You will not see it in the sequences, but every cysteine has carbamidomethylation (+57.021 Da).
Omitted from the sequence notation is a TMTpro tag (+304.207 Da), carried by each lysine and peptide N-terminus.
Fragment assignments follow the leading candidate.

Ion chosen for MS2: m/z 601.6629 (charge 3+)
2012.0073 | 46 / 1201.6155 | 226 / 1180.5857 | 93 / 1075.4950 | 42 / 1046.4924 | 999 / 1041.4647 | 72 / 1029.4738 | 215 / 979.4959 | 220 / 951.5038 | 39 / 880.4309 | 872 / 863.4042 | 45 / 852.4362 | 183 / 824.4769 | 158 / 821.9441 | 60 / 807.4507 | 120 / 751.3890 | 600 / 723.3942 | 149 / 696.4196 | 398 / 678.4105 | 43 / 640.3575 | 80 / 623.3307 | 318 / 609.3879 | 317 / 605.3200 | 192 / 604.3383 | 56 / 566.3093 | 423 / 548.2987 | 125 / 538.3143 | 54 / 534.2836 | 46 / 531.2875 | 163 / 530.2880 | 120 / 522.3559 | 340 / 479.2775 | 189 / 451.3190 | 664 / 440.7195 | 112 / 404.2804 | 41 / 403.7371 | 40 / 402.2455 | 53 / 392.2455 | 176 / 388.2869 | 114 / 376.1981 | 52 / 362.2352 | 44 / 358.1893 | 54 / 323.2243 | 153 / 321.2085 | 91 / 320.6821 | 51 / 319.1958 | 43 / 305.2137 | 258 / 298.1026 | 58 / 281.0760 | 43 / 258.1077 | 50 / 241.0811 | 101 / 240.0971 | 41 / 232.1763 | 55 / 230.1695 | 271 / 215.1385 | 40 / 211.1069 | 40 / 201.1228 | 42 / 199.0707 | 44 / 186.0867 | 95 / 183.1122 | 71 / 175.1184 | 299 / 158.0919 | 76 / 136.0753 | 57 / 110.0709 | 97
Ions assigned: 158.09 -> GQ-CO internal, 186.09 -> GQ internal, 240.10 -> QE-H2O internal, 258.11 -> QE internal, 305.21 -> cleaved tag, 392.25 -> b1, 403.74 -> y5-H2O^2, 451.32 -> y1, 479.28 -> b2, 522.36 -> y2, 538.31 -> a3, 548.30 -> b3-H2O, 566.31 -> b3, 605.32 -> b4-H2O, 609.39 -> y3, 623.33 -> b4, 678.41 -> y4-H2O, 696.42 -> y4, 723.39 -> a5, 751.39 -> b5, 807.45 -> y5-NH3, 824.48 -> y5, 852.44 -> a6, 863.40 -> b6-NH3, 880.43 -> b6, 951.50 -> a7, 979.50 -> b7
Peptide: SSSGQEVQSSAK (0.99)
Theoretical neutral mass: 1801.9667 Da | Precursor error: +0.1 ppm | Cleavages seen: 11 of 11 | Neutral mass: 1801.967 Da | Cleavage: one end was not made by the enzyme

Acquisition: The sample was prepared from Mus musculus. Digestion enzyme: trypsin. Analysis was carried out on Orbitrap Fusion Lumos.